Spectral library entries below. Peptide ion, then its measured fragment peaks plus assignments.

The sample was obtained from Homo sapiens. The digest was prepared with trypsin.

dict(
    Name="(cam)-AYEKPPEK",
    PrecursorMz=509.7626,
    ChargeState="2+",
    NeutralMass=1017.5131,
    peakList=[(200.27, 7.74), (219.12, 24.77), (234.15, 34.67), (255.11, 23.22), (258.14, 18.58, "y2-H2O+"), (264.14, 64.06), (305.19, 16.72), (342.16, 24.77), (343.18, 17.65), (347.78, 13.32), (347.96, 8.67), (350.54, 8.36), (363.82, 15.17), (371.79, 16.10), (373.20, 20.13, "y3+"), (405.22, 13.32), (421.17, 48.00, "b3+"), (427.73, 23.54), (432.24, 30.35), (435.24, 21.36), (440.16, 18.26), (445.79, 22.60), (446.24, 10.83), (450.72, 28.78), (451.73, 24.46), (453.26, 34.06), (454.21, 26.64), (459.73, 31.88), (470.26, 100.00, "y4+"), (470.28, 21.98), (482.26, 46.12), (484.27, 15.17), (487.25, 25.71), (487.77, 22.60), (500.76, 35.30, "precursor-H2O++"), (548.32, 18.26), (549.25, 15.78), (549.28, 11.15, "b4+"), (577.29, 21.98), (598.36, 17.33, "y5+"), (599.27, 22.60), (599.36, 21.36), (600.37, 14.86), (619.30, 24.46), (626.33, 21.67), (655.31, 29.71), (671.34, 21.36), (673.29, 32.20), (697.20, 7.74), (704.29, 17.03), (709.39, 25.07, "y6-H2O+"), (726.35, 26.93, "b6-NH3+"), (727.39, 12.07, "y6+"), (727.41, 18.88), (730.40, 12.07), (739.40, 15.78), (744.35, 29.10), (762.36, 17.33), (795.42, 7.74), (805.36, 15.78), (872.40, 18.26), (872.42, 33.45, "b7+"), (890.46, 57.28, "y7+"), (959.49, 13.00)]
)
Match confidence: highly likely, 90%

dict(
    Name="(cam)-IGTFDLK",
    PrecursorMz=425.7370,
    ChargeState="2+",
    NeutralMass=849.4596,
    peakList=[(197.78, 3.84), (204.13, 3.16), (221.13, 3.58), (260.20, 17.93, "y2+"), (262.14, 5.44), (263.10, 6.74), (301.23, 3.19), (319.15, 3.19), (320.10, 3.16), (329.18, 6.70, "b3+"), (346.18, 3.78), (364.15, 11.91, "internal TFD"), (375.17, 4.59), (375.23, 24.08, "y3+"), (376.15, 3.71), (380.23, 4.10), (385.15, 5.21), (385.23, 3.48), (401.29, 4.56), (403.17, 3.87), (403.63, 3.55), (413.21, 3.84), (413.25, 3.22), (415.16, 4.00), (421.17, 20.59, "internal GTFD"), (423.15, 3.25), (431.25, 3.61), (433.17, 9.89), (433.20, 3.16), (471.22, 8.17), (472.32, 4.03), (476.28, 4.26), (488.26, 4.36), (489.23, 13.05), (491.20, 3.91), (506.26, 12.82), (516.24, 5.92), (517.32, 6.09), (522.29, 27.34, "y4+"), (528.25, 6.38), (530.29, 3.52), (536.23, 3.64), (559.09, 3.84), (574.26, 3.25), (591.27, 4.07), (591.28, 3.97, "b5+"), (605.33, 3.71, "y5-H2O+"), (623.34, 19.62, "y5+"), (624.42, 3.32), (628.34, 3.58), (637.33, 4.72), (645.37, 5.47), (650.39, 3.68), (651.39, 6.41), (659.31, 3.42), (662.35, 21.15, "y6-H2O+"), (674.35, 9.86), (676.35, 3.38), (680.36, 100.00, "y6+"), (682.32, 24.05), (682.36, 8.04), (692.36, 32.62), (694.32, 12.85), (750.43, 4.36)]
)
Match confidence: highly likely, 90%

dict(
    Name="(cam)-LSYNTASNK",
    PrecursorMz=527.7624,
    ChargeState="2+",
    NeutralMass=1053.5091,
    peakList=[(230.15, 7.78, "a2+"), (258.15, 8.03, "b2+"), (313.15, 9.48), (348.19, 20.34, "y3+"), (352.69, 8.24), (378.14, 7.78), (381.13, 10.35), (392.22, 17.96), (403.20, 10.40, "b3-H2O+"), (404.18, 9.17), (404.21, 7.47), (409.13, 23.44), (410.13, 7.57), (419.22, 9.53, "y4+"), (424.22, 7.78), (438.15, 20.39), (440.20, 7.47), (443.26, 11.59), (448.18, 8.55), (466.15, 25.34), (470.26, 8.40), (474.20, 7.67), (475.25, 11.69), (478.78, 7.47), (494.22, 10.81), (496.22, 11.17), (496.75, 8.91), (502.27, 11.17, "y5-H2O+"), (504.25, 8.60), (504.73, 10.50), (505.24, 12.36), (515.25, 10.66), (518.28, 21.06), (518.73, 11.90), (519.22, 22.04), (520.27, 33.52, "y5+"), (522.21, 11.07), (555.25, 7.57), (579.24, 22.82), (585.33, 21.84), (588.24, 7.78), (596.26, 9.48), (599.28, 8.40), (617.29, 10.92, "y6-NH3+"), (618.30, 11.07, "b5-H2O+"), (634.32, 88.21, "y6+"), (650.27, 19.32), (679.30, 8.80), (707.29, 47.26), (778.33, 25.18), (779.33, 28.63), (780.36, 18.18, "y7-NH3+"), (781.46, 8.86), (782.45, 21.84), (797.38, 88.08, "y7+"), (799.37, 7.47), (799.40, 12.77), (850.36, 16.84), (866.41, 9.11, "y8-H2O+"), (879.38, 10.86), (884.41, 100.00, "y8+"), (894.40, 24.92), (907.38, 18.34), (925.39, 8.75)]
)
Match confidence: highly likely, 85%